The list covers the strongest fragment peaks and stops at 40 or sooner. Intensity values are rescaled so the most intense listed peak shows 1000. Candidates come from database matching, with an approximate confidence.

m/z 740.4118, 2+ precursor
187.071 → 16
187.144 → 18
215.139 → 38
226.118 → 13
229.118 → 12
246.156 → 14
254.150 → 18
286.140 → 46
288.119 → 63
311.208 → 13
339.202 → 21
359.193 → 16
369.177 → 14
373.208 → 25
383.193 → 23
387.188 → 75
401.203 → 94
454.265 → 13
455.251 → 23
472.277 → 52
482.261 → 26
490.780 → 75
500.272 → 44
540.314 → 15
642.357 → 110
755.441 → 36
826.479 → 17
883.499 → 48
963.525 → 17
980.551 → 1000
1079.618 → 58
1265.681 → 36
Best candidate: LTGEVPGALPIGEAR, confident, 99%
Formula: C65H110N18O21
Precursor mass error: -0.2 ppm
Cleavages seen: 8 of 14
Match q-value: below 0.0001
Species: Ferrimicrobium acidiphilum
Measured neutral mass: 1478.809 Da
Annotation: 246.156 -> y2+ +AR | 642.357 -> y6+ | 755.441 -> y7+ +L | 826.479 -> y8+ +A | 883.499 -> y9+ +G | 980.551 -> y10+ +P | 490.780 -> y10++ | 1079.618 -> y11+ +V | 540.314 -> y11++ | 1265.681 -> y13+ +GE | 215.139 -> b2+ +LT | 401.203 -> b4+ +GE | 500.272 -> b5+ +V | 963.525 -> y10-NH3+ | 254.150 -> b3-H2O+ | 383.193 -> b4-H2O+ | 482.261 -> b5-H2O+ | 187.144 -> a2+ | 373.208 -> a4+ | 472.277 -> a5+ | 187.071 -> internal-GE | 226.118 -> internal-PGA | 229.118 -> internal-EV | 286.140 -> internal-GEV | 288.119 -> internal-TGE | 339.202 -> internal-PGAL | 387.188 -> internal-TGEV

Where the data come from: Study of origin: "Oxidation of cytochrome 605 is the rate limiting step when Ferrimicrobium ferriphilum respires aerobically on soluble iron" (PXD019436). Organism: Ferrimicrobium acidiphilum DSM 19497. The sample: strain: DSM 19497; material: cells. Digestion: trypsin. Acquired on Orbitrap Fusion with HCD.